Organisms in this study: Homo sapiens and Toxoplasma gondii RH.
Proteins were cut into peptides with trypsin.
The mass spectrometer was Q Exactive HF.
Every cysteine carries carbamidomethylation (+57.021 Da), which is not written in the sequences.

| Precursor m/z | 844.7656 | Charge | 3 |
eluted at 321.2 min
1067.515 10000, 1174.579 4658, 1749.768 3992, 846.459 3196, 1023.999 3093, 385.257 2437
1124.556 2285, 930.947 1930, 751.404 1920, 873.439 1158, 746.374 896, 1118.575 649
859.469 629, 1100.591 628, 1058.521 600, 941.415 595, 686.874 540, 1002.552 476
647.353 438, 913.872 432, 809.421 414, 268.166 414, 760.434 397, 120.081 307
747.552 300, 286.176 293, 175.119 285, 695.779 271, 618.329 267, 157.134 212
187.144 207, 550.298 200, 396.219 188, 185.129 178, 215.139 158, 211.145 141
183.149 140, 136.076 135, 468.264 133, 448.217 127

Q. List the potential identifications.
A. ALTLSSVDEDERDVELLFDPLR (prob. 0.99)

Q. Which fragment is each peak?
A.
120.081,immonium F
157.134,a2
175.119,y1
183.149,int. PL-CO
185.129,b2
187.144,int. LT-CO
211.145,int. PL
215.139,int. LT
268.166,b3-H2O
286.176,b3
385.257,y3
647.353,y5
686.874,y11^2+
751.404,y12^2+
760.434,y6
873.439,y14^2+
930.947,y15^2+
1002.552,y8
1023.999,y17^2+
1058.521,y18-H2O^2+
1067.515,y18^2+
1174.579,y20^2+